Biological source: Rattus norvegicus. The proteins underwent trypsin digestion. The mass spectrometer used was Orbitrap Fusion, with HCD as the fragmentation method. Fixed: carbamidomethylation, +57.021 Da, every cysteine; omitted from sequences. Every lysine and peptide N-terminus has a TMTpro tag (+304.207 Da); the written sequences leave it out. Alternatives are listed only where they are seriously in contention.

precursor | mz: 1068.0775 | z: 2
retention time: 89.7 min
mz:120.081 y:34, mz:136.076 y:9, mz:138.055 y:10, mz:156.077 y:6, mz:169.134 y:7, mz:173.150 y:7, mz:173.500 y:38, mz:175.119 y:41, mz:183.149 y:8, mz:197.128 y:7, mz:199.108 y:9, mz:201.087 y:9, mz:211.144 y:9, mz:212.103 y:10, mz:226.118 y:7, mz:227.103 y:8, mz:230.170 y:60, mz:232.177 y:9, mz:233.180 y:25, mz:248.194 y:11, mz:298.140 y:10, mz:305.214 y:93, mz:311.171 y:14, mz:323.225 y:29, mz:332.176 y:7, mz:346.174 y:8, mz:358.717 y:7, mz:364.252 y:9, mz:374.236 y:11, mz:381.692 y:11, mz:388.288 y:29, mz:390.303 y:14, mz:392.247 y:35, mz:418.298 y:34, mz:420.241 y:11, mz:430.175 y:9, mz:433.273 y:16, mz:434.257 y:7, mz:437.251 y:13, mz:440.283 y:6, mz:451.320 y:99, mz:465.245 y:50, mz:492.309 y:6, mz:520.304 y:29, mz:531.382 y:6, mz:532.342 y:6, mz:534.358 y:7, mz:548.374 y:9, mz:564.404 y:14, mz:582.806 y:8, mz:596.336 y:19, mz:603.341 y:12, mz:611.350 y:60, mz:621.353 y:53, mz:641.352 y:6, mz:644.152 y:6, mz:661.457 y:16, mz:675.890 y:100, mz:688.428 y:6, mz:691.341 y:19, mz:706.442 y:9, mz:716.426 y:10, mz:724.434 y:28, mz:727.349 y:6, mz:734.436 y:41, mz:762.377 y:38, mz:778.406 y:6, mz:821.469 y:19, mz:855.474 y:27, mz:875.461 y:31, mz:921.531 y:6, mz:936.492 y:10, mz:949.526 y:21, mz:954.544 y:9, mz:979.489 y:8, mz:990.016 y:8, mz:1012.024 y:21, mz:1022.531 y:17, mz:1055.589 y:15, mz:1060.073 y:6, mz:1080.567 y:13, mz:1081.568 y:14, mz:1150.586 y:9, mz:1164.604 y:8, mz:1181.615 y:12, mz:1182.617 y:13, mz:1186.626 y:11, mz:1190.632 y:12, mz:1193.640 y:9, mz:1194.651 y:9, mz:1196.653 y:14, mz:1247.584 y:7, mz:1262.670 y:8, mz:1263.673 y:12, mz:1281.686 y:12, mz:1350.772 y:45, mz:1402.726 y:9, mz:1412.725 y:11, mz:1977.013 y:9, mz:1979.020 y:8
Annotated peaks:
451.32	y1
611.35	y2
724.43	y3
855.47	y4
954.54	y5
1055.59	y6
1186.63	y7
392.25	b1
520.30	b2
621.35	b3
734.44	b4
821.47	b5
949.53	b6
1080.57	b7
1181.62	b8
603.34	b3-H2O
716.43	b4-H2O
1262.67	b9-H2O
364.25	a1
492.31	a2
706.44	a4
921.53	a6
305.21	tag ion
1081.57	b7 isotope
1182.62	b8 isotope
1263.67	b9-H2O isotope
Putative peptide: SQTLSQMTVMLCK (confidence 99%)
Chemical formula: C78[13C]14H161N19[15N]4O27S3; Intensity explained: 37%; Cleavages seen: 12 of 12; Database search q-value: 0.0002; Observed mass: 2134.140 Da